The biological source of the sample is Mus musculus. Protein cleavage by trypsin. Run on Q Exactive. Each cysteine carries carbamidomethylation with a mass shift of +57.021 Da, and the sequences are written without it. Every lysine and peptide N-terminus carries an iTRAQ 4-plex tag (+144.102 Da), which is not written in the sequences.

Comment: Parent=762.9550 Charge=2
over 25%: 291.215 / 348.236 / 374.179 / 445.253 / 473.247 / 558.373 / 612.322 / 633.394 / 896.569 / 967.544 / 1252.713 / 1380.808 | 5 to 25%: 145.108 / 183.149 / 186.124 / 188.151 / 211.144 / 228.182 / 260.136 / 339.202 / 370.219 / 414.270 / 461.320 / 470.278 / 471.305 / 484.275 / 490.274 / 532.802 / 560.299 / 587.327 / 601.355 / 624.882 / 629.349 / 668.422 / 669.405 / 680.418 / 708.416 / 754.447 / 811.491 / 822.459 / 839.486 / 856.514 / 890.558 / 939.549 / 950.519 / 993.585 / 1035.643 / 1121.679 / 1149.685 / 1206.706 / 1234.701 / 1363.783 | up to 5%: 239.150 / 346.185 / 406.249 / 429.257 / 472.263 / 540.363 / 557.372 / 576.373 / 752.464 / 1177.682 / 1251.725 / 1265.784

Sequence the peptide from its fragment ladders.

At charge 2+, a precursor m/z of 762.9550 gives a neutral mass of 1523.895 Da.

y ions in order from the C-terminus, measured from water plus a proton (19.018):
y1 291.215: +272.197 = K(+144.10)
y2 348.236: +57.021 = G
y3 461.320: +113.084 = L/I
y4 558.373: +97.053 = P
y 896.569: +338.196 = an open gap
y 1265.784: +369.215 = an open gap
Last y -> MH+ (whole peptide): 259.12 = D with the terminal +144.10

b ladder (N-terminus first), start = proton (1.007):
b1 260.136: +259.129 = D with the terminal +144.10
b2 374.179: +114.043 = N
b3 473.247: +99.068 = V
b4 629.349: +156.102 = R
b6 839.486: +210.137 = a gap that could be L/I + P
b7 967.544: +128.058 = Q
b9 1177.682: +210.138 = a gap that could be L/I + P
b10 1234.701: +57.019 = G
MH+ - H2O - last b ion: 272.19 = K(+144.10)

Putting the steps together: DNVR[210.137 Da]QPLGK. This is not a full sequence. L stands for leucine or isoleucine, which have the same mass.

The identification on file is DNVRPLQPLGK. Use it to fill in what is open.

210.137: PL, 210.137 by calculation
Whole peptide: calculated 1523.903 Da, measured 1523.895.

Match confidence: confident
Ion assignments: 558.373 [y4], 348.236 [y2], 612.322 [b4-NH3], 291.215 [y1], 633.394 [y10 2+], 374.179 [b2], 896.569 [y7], 473.247 [b3], 445.253 [a3], 967.544 [b7], 484.275 [b7 2+], 629.349 [b4], 1149.685 [a9], 939.549 [a7], 339.202 [int PLQ], 669.405 [y5-NH3], 461.320 [y3], 260.136 [b1], 145.108 [tag ion], 811.491 [a6], 1035.643 [y8-NH3], 839.486 [b6], 183.149 [int PL-CO], 754.447 [precursor-NH3 2+], 950.519 [b7-NH3], 822.459 [b6-NH3], 370.219 [int NVR], 211.144 [int PL], 532.802 [b8 2+], 601.355 [a4], 624.882 [y10-NH3 2+], 1234.701 [b10], 1206.706 [a10], 540.363 [y4-H2O], 1177.682 [b9], 1265.784 [y10], 576.373 [y9 2+], 346.185 [a2]